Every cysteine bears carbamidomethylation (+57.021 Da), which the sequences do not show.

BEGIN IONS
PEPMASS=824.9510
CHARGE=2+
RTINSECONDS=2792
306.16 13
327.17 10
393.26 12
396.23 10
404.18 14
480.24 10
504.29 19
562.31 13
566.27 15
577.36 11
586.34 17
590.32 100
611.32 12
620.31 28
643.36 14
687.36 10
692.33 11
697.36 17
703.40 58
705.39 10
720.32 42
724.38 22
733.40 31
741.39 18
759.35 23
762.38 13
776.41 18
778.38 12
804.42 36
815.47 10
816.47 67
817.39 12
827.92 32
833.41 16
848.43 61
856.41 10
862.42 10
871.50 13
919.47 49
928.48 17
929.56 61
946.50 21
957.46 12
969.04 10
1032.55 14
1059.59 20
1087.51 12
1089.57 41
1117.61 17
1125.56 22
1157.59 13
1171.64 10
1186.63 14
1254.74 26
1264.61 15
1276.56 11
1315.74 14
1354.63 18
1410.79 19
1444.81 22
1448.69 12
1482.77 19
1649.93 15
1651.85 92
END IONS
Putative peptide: SVFEQELLLSQDLK, 45% / SVFEQELLISQDLK, 45%
Neutral mass: 1647.887 Da
Annotation for the leading candidate:
590.32: y5
703.40: y6
929.56: y8
720.32: b6
833.41: b7
946.50: b8
1059.59: b9
928.48: b8-H2O
692.33: a6

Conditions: Organism: Flavobacterium johnsoniae. Protein digestion was performed with trypsin. Run on timsTOF Pro.